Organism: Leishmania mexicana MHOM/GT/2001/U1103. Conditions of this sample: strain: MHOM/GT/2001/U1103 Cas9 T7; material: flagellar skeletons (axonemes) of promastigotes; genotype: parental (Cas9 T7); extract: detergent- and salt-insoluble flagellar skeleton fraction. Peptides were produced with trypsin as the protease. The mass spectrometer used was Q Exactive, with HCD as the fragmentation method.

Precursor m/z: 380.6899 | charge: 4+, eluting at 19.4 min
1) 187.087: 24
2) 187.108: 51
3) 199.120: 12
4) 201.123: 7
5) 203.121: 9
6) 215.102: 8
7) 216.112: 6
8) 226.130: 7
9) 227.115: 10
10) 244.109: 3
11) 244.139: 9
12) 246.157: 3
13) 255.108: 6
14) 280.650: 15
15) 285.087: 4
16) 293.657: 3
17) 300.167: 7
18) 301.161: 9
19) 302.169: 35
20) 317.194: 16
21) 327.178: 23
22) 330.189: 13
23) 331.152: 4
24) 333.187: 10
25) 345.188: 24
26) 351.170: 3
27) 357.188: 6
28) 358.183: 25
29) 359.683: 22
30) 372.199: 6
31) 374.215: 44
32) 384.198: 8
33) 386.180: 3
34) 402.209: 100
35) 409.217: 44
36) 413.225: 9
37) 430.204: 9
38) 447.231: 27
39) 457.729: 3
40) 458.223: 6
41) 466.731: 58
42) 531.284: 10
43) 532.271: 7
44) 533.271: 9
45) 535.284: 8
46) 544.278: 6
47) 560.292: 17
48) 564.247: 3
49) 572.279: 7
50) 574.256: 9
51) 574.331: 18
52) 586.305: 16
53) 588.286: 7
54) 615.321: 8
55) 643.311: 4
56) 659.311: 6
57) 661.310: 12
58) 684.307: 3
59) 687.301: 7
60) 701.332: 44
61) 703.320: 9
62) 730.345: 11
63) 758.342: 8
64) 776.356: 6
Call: RSTGWDVDRNSAR (prob. 99%)
Modifications: none | Chemical formula: C61H98N24O22 | Calculated mass: 1518.7288 Da | Error: +1.1 ppm | Share of listed intensity explained: 70% | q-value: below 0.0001 | Taxon: Leishmania mexicana | Neutral mass: 1518.730 Da
Interpreted peaks: 187.108 -> int DV-28, 215.102 -> int DV, 216.112 -> int GW-28, 226.130 -> b2-18, 227.115 -> b2-17, 244.109 -> int GW, 244.139 -> b2, 246.157 -> y2, 293.657 -> y5-17^2, 302.169 -> y5^2, 317.194 -> a3, 327.178 -> b3-18, 333.187 -> y3, 345.188 -> b3, 351.170 -> y6-17^2, 358.183 -> int RNS, 359.683 -> y6^2, 374.215 -> a4, 384.198 -> b4-18, 386.180 -> int DRN, 402.209 -> b4, 409.217 -> y7^2, 430.204 -> y4-17, 447.231 -> y4, 457.729 -> y8-18^2, 466.731 -> y8^2, 560.292 -> a5, 586.305 -> y5-17, 588.286 -> b5, 701.332 -> y6-17, 703.320 -> b6